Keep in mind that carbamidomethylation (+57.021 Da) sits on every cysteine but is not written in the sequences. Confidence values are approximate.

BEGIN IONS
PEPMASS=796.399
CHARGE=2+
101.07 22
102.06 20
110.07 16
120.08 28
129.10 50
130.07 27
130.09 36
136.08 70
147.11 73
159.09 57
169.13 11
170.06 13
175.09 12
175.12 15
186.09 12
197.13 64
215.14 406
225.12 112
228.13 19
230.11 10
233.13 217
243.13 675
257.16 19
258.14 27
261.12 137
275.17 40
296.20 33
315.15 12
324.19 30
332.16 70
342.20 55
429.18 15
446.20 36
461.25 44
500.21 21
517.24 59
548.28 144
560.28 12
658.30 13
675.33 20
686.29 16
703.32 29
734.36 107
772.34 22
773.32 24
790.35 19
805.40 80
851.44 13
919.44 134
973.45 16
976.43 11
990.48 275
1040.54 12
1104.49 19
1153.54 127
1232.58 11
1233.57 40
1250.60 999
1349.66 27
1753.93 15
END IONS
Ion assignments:
y1: 147.11
y2: 275.17
y3: 461.25
y4: 548.28
y5: 734.36
y6: 805.40
y7: 919.44
y8: 990.48
y9: 1153.54
y10: 1250.60
y11: 1349.66
b2: 243.13
b3: 342.20
y1-18: 129.10
y1-17: 130.09
y2-18: 257.16
y2-17: 258.14
y8-17: 973.45
y10-18: 1232.58
y10-17: 1233.57
b2-18: 225.12
b3-18: 324.19
a1: 102.06
a2: 215.14
int VP-28: 169.13
int AN: 186.09
int VP: 197.13
int PY-28: 233.13
int PY: 261.12
int WQ: 315.15
int PYA: 332.16
int PYAN: 446.20
int PYANA: 517.24
int PYANAW: 703.32
imm. Q: 101.07
imm. Y: 136.08
imm. W: 159.09
Call: ELVPYANAWSWQK (near certain)
Chemical formula: C76H106N18O20; Bond coverage: 11 of 12; Residues the ladder does not order: E1-L2

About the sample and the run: Origin (species): Nicotiana benthamiana. Conditions of this sample: material: leaf; extract: streptavidin-enriched biotinylated proteins; treatment: biotin labelling; method: Q Exactive HF, top7; pooled peak list. The proteins were cleaved with trypsin. Where isotope peaks gave a fragment's charge, it was converted to its singly charged m/z.